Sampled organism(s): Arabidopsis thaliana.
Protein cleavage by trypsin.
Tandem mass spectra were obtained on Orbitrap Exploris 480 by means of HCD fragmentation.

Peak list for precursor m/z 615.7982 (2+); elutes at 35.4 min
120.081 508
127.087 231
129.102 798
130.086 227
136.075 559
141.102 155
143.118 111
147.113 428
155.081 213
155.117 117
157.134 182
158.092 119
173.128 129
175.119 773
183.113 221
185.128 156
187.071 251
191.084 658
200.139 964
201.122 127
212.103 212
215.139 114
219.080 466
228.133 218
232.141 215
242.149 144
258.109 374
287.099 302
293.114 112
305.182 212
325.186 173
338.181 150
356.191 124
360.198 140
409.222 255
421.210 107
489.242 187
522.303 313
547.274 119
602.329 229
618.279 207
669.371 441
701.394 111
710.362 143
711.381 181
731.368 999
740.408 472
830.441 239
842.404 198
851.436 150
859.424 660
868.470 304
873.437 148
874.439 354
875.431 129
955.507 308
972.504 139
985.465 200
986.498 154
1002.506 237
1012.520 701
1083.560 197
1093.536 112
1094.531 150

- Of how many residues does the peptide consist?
  Residues: 11.

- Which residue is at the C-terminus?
  R (arginine).

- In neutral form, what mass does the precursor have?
  Neutral mass = 2 × (m/z − 1.00728) = 1229.582 Da.

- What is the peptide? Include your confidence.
  - M(ox)AGSQAFLAYR [99%]

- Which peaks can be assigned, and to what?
  120.081 is imm F, 136.075 is imm Y, 155.081 is b2-CH4SO, 158.092 is y1-NH3, 175.119 is y1, 191.084 is a2, 212.103 is b3-CH4SO, 219.080 is b2, 338.181 is y2, 409.222 is y3, 522.303 is y4, 669.371 is y5, 740.408 is y6, 851.436 is y7-NH3, 868.470 is y7, 955.507 is y8, 1012.520 is y9, 1083.560 is y10

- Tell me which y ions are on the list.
  y1, y2, y3, y4, y5, y6, y7, y8, y9 and y10.